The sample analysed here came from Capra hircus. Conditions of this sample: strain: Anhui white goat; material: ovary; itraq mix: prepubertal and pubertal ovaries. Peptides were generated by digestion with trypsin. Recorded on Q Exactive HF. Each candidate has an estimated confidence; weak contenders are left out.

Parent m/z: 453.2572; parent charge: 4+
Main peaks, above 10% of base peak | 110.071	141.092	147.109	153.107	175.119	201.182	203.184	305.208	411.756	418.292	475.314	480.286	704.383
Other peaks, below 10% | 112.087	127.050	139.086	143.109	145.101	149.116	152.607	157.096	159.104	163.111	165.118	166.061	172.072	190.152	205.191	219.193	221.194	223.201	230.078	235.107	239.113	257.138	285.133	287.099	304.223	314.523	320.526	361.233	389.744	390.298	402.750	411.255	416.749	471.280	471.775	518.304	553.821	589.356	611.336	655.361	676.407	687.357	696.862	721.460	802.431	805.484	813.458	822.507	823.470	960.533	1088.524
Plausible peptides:
1) (+304.21)-LGNDFHTNK(+304.21)R - firm
Elemental formula: C65[13C]14H128N24[15N]2O22 | Matched intensity: 47% | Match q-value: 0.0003 | Measured neutral mass: 1809.000 Da | Residues whose order the peaks leave open: N8-K9
What each peak is:
| m/z | ion |
|---|---|
| 175.119 | y1 |
| 721.460 | y3 |
| 361.233 | y3^2 |
| 822.507 | y4 |
| 411.756 | y4^2 |
| 480.286 | y5^2 |
| 320.526 | y5^3 |
| 553.821 | y6^2 |
| 611.336 | y7^2 |
| 696.862 | y9^2 |
| 418.292 | b1 |
| 475.314 | b2 |
| 589.356 | b3 |
| 704.383 | b4 |
| 805.484 | y4-17 |
| 402.750 | y4-18^2 |
| 471.280 | y5-18^2 |
| 471.775 | y5-17^2 |
| 687.357 | b4-17 |
| 390.298 | a1 |
| 172.072 | GN internal |
| 230.078 | ND internal |
| 239.113 | HT internal |
| 257.138 | FH-28 internal |
| 285.133 | FH internal |
| 287.099 | GND internal |
| 110.071 | imm(H) |
| 112.087 | imm(R-17) |